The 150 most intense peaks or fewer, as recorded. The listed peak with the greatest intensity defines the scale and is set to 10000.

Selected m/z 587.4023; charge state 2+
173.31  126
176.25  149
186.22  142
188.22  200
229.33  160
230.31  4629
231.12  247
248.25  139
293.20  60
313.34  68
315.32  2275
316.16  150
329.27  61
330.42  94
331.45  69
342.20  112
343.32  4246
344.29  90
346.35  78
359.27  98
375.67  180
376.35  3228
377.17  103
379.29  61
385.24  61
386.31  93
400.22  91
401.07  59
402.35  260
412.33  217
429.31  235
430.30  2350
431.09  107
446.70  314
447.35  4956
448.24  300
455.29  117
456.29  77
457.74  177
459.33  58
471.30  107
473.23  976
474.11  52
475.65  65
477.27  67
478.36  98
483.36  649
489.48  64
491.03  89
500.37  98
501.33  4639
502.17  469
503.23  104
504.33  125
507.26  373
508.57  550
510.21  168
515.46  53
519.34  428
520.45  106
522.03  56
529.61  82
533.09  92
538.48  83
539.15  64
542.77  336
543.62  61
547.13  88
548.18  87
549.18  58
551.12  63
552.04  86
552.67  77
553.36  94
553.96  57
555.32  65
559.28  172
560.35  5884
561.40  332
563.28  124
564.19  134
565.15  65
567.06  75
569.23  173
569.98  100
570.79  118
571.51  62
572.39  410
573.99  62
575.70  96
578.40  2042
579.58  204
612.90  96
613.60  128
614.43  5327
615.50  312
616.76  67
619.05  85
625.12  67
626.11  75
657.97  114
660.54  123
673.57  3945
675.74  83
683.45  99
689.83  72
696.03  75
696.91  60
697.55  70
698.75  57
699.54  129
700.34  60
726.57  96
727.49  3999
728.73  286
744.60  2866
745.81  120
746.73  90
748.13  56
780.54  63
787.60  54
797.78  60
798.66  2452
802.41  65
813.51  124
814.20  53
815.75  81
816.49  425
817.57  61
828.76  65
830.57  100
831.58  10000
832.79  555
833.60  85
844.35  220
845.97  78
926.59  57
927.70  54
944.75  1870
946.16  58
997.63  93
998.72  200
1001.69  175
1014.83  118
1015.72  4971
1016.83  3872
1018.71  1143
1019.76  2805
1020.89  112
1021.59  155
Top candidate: [+229.1629]-ISAILAK[+229.1629]
Match confidence: 99%
Close rivals: -
Modifications: a TMT 6/10/11-plex tag on the N-terminus and a TMT 6/10/11-plex tag on K7; Calculated mass: 1172.7898 Da; Precursor mass error: +0.2 ppm; Share of listed intensity explained: 65%; Cleavages seen: 6 of 6; Protein match: Phosphoenolpyruvate synthase (PAPYR_1266, A0ABQ8UWG6); Organism: Paratrimastix pyriformis; Order not shown by the fragments: none
Annotation:
  831.58 y6
  560.35 y3
  614.43 b4
  447.35 y2
  501.33 b3
  343.32 b1
  727.49 b5
  673.57 y4
  376.35 y1
  744.60 y5
  798.66 b6
  430.30 b2
  315.32 a1
  578.40 precursor-H2O++
  473.23 a3
  483.36 b3-H2O
  502.17 b3 M+1
  561.40 y3 M+1
  615.50 b4 M+1
  448.24 y2 M+1
  402.35 a2
  429.31 y2-H2O
  412.33 b2-H2O
  377.17 y1 M+1

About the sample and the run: Material from Paratrimastix pyriformis was analysed. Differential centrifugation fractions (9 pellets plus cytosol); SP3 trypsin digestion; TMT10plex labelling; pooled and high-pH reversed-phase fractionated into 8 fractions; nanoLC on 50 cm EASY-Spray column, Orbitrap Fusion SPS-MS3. Conditions of this sample: material: cells; tmt channels: differential centrifugation subcellular fractions (LOPIT). Protease: trypsin. Instrument and fragmentation method: Orbitrap Fusion, CID. The fragment scans are low resolution (about ±0.5 m/z).